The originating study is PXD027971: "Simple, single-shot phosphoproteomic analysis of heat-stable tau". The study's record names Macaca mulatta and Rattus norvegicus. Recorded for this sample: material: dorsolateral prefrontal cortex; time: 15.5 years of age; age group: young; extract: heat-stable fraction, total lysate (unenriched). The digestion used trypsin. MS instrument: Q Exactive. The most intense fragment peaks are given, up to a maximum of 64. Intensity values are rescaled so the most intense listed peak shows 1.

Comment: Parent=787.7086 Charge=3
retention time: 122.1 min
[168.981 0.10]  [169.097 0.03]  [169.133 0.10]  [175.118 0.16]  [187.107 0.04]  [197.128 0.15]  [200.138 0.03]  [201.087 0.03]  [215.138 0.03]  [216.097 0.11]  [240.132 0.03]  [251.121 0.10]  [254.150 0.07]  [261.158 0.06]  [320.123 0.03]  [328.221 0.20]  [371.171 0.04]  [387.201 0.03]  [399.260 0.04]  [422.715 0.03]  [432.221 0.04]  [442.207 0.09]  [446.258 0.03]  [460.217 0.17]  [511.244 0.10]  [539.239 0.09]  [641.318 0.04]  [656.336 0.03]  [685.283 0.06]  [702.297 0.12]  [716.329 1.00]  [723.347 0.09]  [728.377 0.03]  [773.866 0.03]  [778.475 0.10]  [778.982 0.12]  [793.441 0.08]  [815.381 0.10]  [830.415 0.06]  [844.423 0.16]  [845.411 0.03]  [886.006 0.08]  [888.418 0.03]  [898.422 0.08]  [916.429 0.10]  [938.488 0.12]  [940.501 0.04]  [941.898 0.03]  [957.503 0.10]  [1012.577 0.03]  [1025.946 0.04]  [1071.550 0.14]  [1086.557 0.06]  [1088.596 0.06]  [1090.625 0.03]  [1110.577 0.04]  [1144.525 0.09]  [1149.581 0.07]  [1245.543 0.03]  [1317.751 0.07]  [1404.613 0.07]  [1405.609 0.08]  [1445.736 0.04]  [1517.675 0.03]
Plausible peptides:
#1 ICANHYITPMMELKPNAGSDR [high]
Modified residues: none; Formula: C100H161N29O31S3; Precursor error: -1.5 ppm; Matched intensity: 54%; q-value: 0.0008; Neutral mass: 2360.104 Da; Order not shown by the fragments: I1-H5, P9-M10, P15-D20
Ions assigned:
[168.981 0.10] [unassigned]  [169.097 0.03] [unassigned]  [169.133 0.10] [unassigned]  [175.118 0.16] [y1]  [187.107 0.04] [unassigned]  [197.128 0.15] [int(IT-H2O)]  [200.138 0.03] [unassigned]  [201.087 0.03] [unassigned]  [215.138 0.03] [int(IT)]  [216.097 0.11] [int(AGS)]  [240.132 0.03] [unassigned]  [251.121 0.10] [unassigned]  [254.150 0.07] [unassigned]  [261.158 0.06] [unassigned]  [320.123 0.03] [unassigned]  [328.221 0.20] [unassigned]  [371.171 0.04] [unassigned]  [387.201 0.03] [unassigned]  [399.260 0.04] [unassigned]  [422.715 0.03] [y8++]  [432.221 0.04] [unassigned]  [442.207 0.09] [unassigned]  [446.258 0.03] [unassigned]  [460.217 0.17] [unassigned]  [511.244 0.10] [a5]  [539.239 0.09] [b5]  [641.318 0.04] [unassigned]  [656.336 0.03] [unassigned]  [685.283 0.06] [b6-NH3]  [702.297 0.12] [b6]  [716.329 1.00] [y7]  [723.347 0.09] [y13++]  [728.377 0.03] [unassigned]  [773.866 0.03] [y14++]  [778.475 0.10] [unassigned]  [778.982 0.12] [unassigned]  [793.441 0.08] [unassigned]  [815.381 0.10] [b7]  [830.415 0.06] [y15++]  [844.423 0.16] [y8]  [845.411 0.03] [unassigned]  [886.006 0.08] [unassigned]  [888.418 0.03] [unassigned]  [898.422 0.08] [b8-H2O]  [916.429 0.10] [b8]  [938.488 0.12] [unassigned]  [940.501 0.04] [unassigned]  [941.898 0.03] [unassigned]  [957.503 0.10] [y9]  [1012.577 0.03] [unassigned]  [1025.946 0.04] [unassigned]  [1071.550 0.14] [unassigned]  [1086.557 0.06] [y10]  [1088.596 0.06] [unassigned]  [1090.625 0.03] [unassigned]  [1110.577 0.04] [unassigned]  [1144.525 0.09] [b10]  [1149.581 0.07] [unassigned]  [1245.543 0.03] [unassigned]  [1317.751 0.07] [unassigned]  [1404.613 0.07] [b12]  [1405.609 0.08] [b12 iso1]  [1445.736 0.04] [unassigned]  [1517.675 0.03] [b13]